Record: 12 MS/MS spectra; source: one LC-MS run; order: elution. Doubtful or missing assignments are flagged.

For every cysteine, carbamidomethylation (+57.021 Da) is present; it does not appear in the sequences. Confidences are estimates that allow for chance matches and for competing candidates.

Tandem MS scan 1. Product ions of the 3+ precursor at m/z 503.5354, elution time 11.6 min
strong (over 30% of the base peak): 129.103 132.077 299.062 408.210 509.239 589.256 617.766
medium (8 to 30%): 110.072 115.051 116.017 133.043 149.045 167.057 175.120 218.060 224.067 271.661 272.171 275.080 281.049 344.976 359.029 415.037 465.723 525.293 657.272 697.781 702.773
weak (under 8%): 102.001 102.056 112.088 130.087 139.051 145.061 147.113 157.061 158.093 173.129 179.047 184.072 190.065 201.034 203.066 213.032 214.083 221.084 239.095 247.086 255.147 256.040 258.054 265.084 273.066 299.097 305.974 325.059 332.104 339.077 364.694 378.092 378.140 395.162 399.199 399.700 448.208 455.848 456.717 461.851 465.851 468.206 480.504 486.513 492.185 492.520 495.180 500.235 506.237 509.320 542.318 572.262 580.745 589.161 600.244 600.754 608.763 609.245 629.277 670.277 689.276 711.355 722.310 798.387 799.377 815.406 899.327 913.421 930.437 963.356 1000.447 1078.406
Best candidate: NCGCSDSGENRPR
Probability: 0.99
Other possibilities: nothing close
Peaks accounted for: 175.120 [y1] | 272.171 [y2] | 542.318 [y4] | 271.661 [y4^2] | 364.694 [y6^2] | 815.406 [y7] | 408.210 [y7^2] | 930.437 [y8] | 465.723 [y8^2] | 509.239 [y9^2] | 589.256 [y10^2] | 617.766 [y11^2] | 697.781 [y12^2] | 275.080 [b2] | 332.104 [b3] | 158.093 [y1-NH3] | 255.147 [y2-NH3] | 525.293 [y4-NH3] | 711.355 [y6-NH3] | 798.387 [y7-NH3] | 399.199 [y7-H2O^2] | 399.700 [y7-NH3^2] | 913.421 [y8-NH3] | 456.717 [y8-H2O^2] | 1000.447 [y9-NH3] | 500.235 [y9-H2O^2] | 580.745 [y10-NH3^2] | 608.763 [y11-H2O^2] | 609.245 [y11-NH3^2] | 689.276 [y12-NH3^2] | 258.054 [b2-NH3] | 247.086 [a2] | 145.061 [internal-SG] | 190.065 [internal-CG-CO] | 203.066 [internal-SD] | 218.060 [internal-CG] | 378.092 [internal-CGC] | 102.056 [immonium E] | 112.088 [immonium R-NH3] | 133.043 [immonium C(cam)]

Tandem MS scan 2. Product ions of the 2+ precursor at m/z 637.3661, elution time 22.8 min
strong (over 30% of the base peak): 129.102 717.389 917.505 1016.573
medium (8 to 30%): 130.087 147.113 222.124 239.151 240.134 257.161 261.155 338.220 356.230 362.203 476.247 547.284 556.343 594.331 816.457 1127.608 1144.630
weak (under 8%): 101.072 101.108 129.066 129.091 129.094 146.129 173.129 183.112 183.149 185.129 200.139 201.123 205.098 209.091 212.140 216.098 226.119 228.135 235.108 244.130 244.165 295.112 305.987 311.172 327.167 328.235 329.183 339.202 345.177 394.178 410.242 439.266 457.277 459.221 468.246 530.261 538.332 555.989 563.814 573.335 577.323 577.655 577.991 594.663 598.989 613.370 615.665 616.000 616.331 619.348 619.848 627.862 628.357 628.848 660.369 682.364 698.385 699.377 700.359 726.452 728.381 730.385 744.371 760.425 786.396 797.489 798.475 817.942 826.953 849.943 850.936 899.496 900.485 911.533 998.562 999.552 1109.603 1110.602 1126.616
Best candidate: KQVTVGLANTNK isolated at M+1
Probability: 0.99
Other possibilities: nothing close
Peaks accounted for: 147.113 [y1] | 261.155 [y2] | 362.203 [y3] | 476.247 [y4] | 547.284 [y5] | 660.369 [y6] | 717.389 [y7] | 816.457 [y8] | 917.505 [y9] | 1016.573 [y10] | 1144.630 [y11] | 257.161 [b2] | 356.230 [b3] | 457.277 [b4] | 556.343 [b5] | 613.370 [b6] | 726.452 [b7] | 797.489 [b8] | 911.533 [b9] | 1126.616 [b11] | 563.814 [b11^2] | 129.102 [y1-H2O] | 130.087 [y1-NH3] | 244.130 [y2-NH3] | 345.177 [y3-NH3] | 459.221 [y4-NH3] | 530.261 [y5-NH3] | 699.377 [y7-H2O] | 700.359 [y7-NH3] | 899.496 [y9-H2O] | 900.485 [y9-NH3] | 998.562 [y10-H2O] | 999.552 [y10-NH3] | 1127.608 [y11-NH3] | 239.151 [b2-H2O] | 240.134 [b2-NH3] | 338.220 [b3-H2O] | 339.202 [b3-NH3] | 439.266 [b4-H2O] | 538.332 [b5-H2O] | 1109.603 [b11-NH3] | 101.108 [a1] | 328.235 [a3] | 627.862 [precursor-H2O^2] | 628.357 [precursor-NH3^2] | 173.129 [internal-VT-CO] | 183.112 [internal-VT-H2O] | 185.129 [internal-LA] | 200.139 [internal-QV-CO] | 201.123 [internal-VT] | 216.098 [internal-NT] | 228.135 [internal-QV] | 311.172 [internal-QVT-H2O] | 329.183 [internal-QVT] | 101.072 [immonium Q] | 1110.602 [b11-NH3 13C]

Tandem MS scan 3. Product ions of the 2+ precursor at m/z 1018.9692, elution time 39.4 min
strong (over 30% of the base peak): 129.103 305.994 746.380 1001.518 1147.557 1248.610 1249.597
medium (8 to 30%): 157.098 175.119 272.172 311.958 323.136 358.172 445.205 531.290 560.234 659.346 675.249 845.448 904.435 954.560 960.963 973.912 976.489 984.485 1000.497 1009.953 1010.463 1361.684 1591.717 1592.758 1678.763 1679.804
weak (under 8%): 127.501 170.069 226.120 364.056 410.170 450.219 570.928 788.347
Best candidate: DNKSDDLTGNMVSQGTTPR isolated at M+1
Probability: 0.99
Other possibilities: nothing close
Peaks accounted for: 175.119 [y1] | 272.172 [y2] | 531.290 [y5] | 659.346 [y6] | 746.380 [y7] | 845.448 [y8] | 976.489 [y9] | 1147.557 [y11] | 1248.610 [y12] | 1361.684 [y13] | 1678.763 [y16] | 960.963 [y18^2] | 358.172 [b3] | 445.205 [b4] | 560.234 [b5] | 675.249 [b6] | 788.347 [b7] | 1009.953 [precursor-NH3^2] | 1010.463 [precursor-NH3^2 13C]

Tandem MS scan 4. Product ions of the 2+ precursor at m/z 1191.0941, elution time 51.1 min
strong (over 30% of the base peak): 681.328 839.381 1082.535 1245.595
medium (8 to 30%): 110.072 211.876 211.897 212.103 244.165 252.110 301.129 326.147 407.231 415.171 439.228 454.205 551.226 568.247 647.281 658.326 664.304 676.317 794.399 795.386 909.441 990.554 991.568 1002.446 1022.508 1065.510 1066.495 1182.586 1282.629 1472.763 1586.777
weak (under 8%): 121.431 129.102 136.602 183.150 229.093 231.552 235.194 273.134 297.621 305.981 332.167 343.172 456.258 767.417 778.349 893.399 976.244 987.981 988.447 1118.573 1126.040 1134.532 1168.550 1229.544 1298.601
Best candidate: IPNNQNINNLYPNNVNHYPK isolated at M+1
Probability: 0.90
Other possibilities: nothing close
Peaks accounted for: 244.165 [y2] | 407.231 [y3] | 658.326 [y5] | 1082.535 [y9] | 1245.595 [y10] | 1586.777 [y13] | 439.228 [b4] | 681.328 [b6] | 129.102 [y1-H2O] | 1065.510 [y9-NH3] | 664.304 [b6-NH3] | 183.150 [a2] | 326.147 [internal-PNN] | 415.171 [internal-NHY] | 454.205 [internal-PNNQ] | 568.247 [internal-PNNQN] | 676.317 [internal-PNNVNH] | 110.072 [immonium H]

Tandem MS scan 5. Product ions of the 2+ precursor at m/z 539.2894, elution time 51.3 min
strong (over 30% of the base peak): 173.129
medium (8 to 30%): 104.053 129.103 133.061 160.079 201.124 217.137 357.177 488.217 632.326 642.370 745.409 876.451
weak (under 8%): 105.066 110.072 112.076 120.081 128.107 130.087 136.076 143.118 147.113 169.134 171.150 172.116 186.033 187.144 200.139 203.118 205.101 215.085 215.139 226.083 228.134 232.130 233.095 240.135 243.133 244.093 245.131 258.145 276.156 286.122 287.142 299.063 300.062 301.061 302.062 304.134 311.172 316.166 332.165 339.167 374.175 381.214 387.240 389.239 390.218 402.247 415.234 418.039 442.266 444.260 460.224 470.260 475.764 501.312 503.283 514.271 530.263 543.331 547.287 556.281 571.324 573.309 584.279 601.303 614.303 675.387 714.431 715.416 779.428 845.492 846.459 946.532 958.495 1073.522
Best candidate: SIMIENIEK isolated at M+1
Probability: 0.99
Other possibilities: nothing close
Peaks accounted for: 147.113 [y1] | 276.156 [y2] | 389.239 [y3] | 503.283 [y4] | 632.326 [y5] | 745.409 [y6] | 876.451 [y7] | 201.124 [b2] | 332.165 [b3] | 129.103 [y1-H2O] | 130.087 [y1-NH3] | 258.145 [y2-H2O] | 556.281 [b5-H2O] | 173.129 [a2] | 200.139 [internal-NI-CO] | 215.139 [internal-IE-CO] | 217.137 [internal-IM-CO] | 226.083 [internal-EN-H2O] | 228.134 [internal-NI] | 243.133 [internal-IE] | 244.093 [internal-EN] | 245.131 [internal-IM] | 339.167 [internal-IEN-H2O] | 357.177 [internal-IEN] | 374.175 [internal-MIE] | 470.260 [internal-IENI] | 488.217 [internal-MIEN] | 104.053 [immonium M]

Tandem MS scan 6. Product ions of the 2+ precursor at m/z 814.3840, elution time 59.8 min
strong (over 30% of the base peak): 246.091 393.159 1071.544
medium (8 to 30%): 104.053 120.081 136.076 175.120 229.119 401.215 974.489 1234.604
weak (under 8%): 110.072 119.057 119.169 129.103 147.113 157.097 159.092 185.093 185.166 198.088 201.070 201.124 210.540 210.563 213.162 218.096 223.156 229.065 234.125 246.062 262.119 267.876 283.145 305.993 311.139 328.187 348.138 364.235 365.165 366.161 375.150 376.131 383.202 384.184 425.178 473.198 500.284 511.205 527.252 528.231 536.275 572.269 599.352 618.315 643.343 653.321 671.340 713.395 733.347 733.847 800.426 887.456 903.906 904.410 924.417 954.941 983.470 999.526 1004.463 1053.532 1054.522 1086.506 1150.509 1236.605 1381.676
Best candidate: MNFYPSSSNVVPER isolated at M+1
Probability: 0.99
Other possibilities: nothing close
Peaks accounted for: 175.120 [y1] | 401.215 [y3] | 500.284 [y4] | 599.352 [y5] | 713.395 [y6] | 800.426 [y7] | 887.456 [y8] | 974.489 [y9] | 1071.544 [y10] | 536.275 [y10^2] | 1234.604 [y11] | 1381.676 [y12] | 246.091 [b2] | 393.159 [b3] | 383.202 [y3-H2O] | 384.184 [y3-NH3] | 1053.532 [y10-H2O] | 1054.522 [y10-NH3] | 229.065 [b2-NH3] | 375.150 [b3-H2O] | 376.131 [b3-NH3] | 218.096 [a2] | 365.165 [a3] | 157.097 [internal-PS-CO] | 185.093 [internal-PS] | 234.125 [internal-NF-CO] | 262.119 [internal-NF] | 283.145 [internal-FY-CO] | 311.139 [internal-FY] | 473.198 [internal-PSSSN] | 572.269 [internal-PSSSNV] | 104.053 [immonium M] | 120.081 [immonium F] | 136.076 [immonium Y]

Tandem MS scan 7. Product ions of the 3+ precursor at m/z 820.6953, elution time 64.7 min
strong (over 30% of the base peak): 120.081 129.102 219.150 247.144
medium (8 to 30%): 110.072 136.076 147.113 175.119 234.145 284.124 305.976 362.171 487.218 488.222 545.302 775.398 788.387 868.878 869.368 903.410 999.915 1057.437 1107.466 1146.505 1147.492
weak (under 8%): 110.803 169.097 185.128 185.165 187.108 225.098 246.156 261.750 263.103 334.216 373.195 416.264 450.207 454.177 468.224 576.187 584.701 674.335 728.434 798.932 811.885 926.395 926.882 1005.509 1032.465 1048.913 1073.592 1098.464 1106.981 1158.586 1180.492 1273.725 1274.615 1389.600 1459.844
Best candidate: VFVDFDSEMDKNEDNEEGIAR isolated at M+1
Probability: 0.99
Other possibilities: nothing close
Peaks accounted for: 175.119 [y1] | 246.156 [y2] | 416.264 [y4] | 545.302 [y5] | 674.335 [y6] | 788.387 [y7] | 903.410 [y8] | 1032.465 [y9] | 1146.505 [y10] | 1274.615 [y11] | 1389.600 [y12] | 868.878 [y15^2] | 926.395 [y16^2] | 999.915 [y17^2] | 1057.437 [y18^2] | 1106.981 [y19^2] | 1180.492 [y20^2] | 247.144 [b2] | 1107.466 [b19^2] | 1048.913 [y18-NH3^2] | 1098.464 [b19-H2O^2] | 219.150 [a2] | 185.128 [internal-IA] | 263.103 [internal-DF] | 362.171 [internal-FVD] | 487.218 [internal-DKNE] | 120.081 [immonium F]

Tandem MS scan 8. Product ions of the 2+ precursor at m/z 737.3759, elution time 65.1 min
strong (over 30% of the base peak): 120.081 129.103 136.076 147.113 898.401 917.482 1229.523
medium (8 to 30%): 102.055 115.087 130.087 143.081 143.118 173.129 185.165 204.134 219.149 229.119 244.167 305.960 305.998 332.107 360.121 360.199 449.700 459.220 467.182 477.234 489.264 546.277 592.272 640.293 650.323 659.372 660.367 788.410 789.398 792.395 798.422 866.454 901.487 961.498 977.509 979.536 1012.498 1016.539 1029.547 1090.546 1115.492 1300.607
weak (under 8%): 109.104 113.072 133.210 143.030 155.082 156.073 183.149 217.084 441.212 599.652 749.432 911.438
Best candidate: AAATEQLEIWANR isolated at M+1
Probability: 0.90
Other possibilities: nothing close
Peaks accounted for: 360.199 [y3] | 546.277 [y4] | 788.410 [y6] | 901.487 [y7] | 1029.547 [y8] | 143.081 [b2] | 115.087 [a2] | 102.055 [immonium E]

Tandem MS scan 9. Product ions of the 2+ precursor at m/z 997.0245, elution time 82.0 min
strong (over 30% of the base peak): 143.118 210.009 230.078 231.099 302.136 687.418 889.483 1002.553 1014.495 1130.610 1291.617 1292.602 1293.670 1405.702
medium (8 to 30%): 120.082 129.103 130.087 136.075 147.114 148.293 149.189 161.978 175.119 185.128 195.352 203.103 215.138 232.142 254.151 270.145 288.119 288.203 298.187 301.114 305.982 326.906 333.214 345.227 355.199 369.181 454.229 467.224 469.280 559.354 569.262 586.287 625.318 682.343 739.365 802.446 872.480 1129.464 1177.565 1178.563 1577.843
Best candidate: TEALGNIYQISN(deam)QLTLGR isolated at M+1
Probability: 0.85
Other possibilities: nothing close
Peaks accounted for: 175.119 [y1] | 232.142 [y2] | 345.227 [y3] | 559.354 [y5] | 687.418 [y6] | 802.446 [y7] | 889.483 [y8] | 1002.553 [y9] | 1130.610 [y10] | 1293.670 [y11] | 1577.843 [y14] | 231.099 [b2] | 302.136 [b3] | 586.287 [b6] | 872.480 [y16-H2O^2] | 454.229 [b5-H2O] | 569.262 [b6-NH3] | 682.343 [b7-NH3] | 203.103 [a2] | 185.128 [internal-AL] | 215.138 [internal-LT] | 136.075 [immonium Y]

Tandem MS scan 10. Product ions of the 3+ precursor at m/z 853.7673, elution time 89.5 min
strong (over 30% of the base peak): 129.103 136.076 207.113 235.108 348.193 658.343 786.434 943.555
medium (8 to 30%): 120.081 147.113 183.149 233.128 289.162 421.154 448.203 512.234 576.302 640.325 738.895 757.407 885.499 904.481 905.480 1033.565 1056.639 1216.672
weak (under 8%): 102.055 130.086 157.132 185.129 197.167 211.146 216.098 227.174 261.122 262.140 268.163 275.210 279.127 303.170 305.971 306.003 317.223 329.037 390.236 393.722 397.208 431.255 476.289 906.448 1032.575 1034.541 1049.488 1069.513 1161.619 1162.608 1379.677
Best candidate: YAILATNYGSNDLEFVPIGEDKK isolated at M+2
Probability: 0.35
Other possibilities: YAILATNYGSNDLEFVPLGEDKK isolated at M+2, probability 0.35; YAILATNYGSN(deam)DLEFVPIGEDKK isolated at M+1, probability 0.15
Peaks accounted for under the best match: 147.113 [y1] | 275.210 [y2] | 390.236 [y3] | 576.302 [y5] | 786.434 [y7] | 393.722 [y7^2] | 885.499 [y8] | 1032.575 [y9] | 1161.619 [y10] | 235.108 [b2] | 348.193 [b3] | 129.103 [y1-H2O] | 130.086 [y1-NH3] | 207.113 [a2] | 157.132 [internal-AI-CO] | 183.149 [internal-PI-CO] | 185.129 [internal-AI] | 211.146 [internal-PI] | 216.098 [internal-TN] | 397.208 [internal-PIGE] | 512.234 [internal-PIGED] | 102.055 [immonium E] | 120.081 [immonium F] | 136.076 [immonium Y]

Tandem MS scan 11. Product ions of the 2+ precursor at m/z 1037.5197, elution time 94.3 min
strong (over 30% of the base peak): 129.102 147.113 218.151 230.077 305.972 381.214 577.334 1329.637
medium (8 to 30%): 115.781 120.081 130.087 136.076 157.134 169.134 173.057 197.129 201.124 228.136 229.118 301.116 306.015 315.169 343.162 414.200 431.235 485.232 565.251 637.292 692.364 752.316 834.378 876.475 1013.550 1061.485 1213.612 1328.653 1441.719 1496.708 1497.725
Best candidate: DGGIAAFIDAEHALDPVYAK isolated at M+1
Probability: 0.99
Other possibilities: nothing close
Peaks accounted for: 147.113 [y1] | 218.151 [y2] | 381.214 [y3] | 577.334 [y5] | 692.364 [y6] | 876.475 [y8] | 1013.550 [y9] | 1213.612 [y11] | 1328.653 [y12] | 1441.719 [y13] | 173.057 [b2] | 230.077 [b3] | 343.162 [b4] | 414.200 [b5] | 485.232 [b6] | 1496.708 [b15] | 129.102 [y1-H2O] | 130.087 [y1-NH3] | 201.124 [y2-NH3] | 315.169 [a4] | 169.134 [internal-PV-CO] | 197.129 [internal-PV] | 228.136 [internal-GGI] | 229.118 [internal-ID] | 120.081 [immonium F] | 136.076 [immonium Y]

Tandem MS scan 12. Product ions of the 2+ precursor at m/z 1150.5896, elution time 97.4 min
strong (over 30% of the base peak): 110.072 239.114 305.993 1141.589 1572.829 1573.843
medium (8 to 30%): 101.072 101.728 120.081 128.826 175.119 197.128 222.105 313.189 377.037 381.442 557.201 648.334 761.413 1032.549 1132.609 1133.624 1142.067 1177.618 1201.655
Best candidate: HTVGTGSSPQAVMTALITSGLDR isolated at M+1
Probability: 0.90
Other possibilities: nothing close
Peaks accounted for: 175.119 [y1] | 648.334 [y6] | 761.413 [y7] | 1177.618 [y11] | 1572.829 [y15] | 239.114 [b2] | 1141.589 [precursor-NH3^2] | 101.072 [immonium Q] | 110.072 [immonium H] | 1573.843 [y15 13C]

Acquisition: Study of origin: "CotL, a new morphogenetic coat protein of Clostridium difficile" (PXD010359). The sample was prepared from Clostridioides difficile 630. The study characterises CotL, a spore coat protein of Clostridioides difficile needed for assembly of the spore coat and exosporium. Shotgun proteomics of purified spores was used to identify spore proteins. Only one run, from strain 630 spores, is deposited here. Conditions of this sample: strain: 630; material: spores; extract: total spore proteins, urea 8 M. enzyme=trypsin. Data were collected with HCD fragmentation on Q Exactive HF.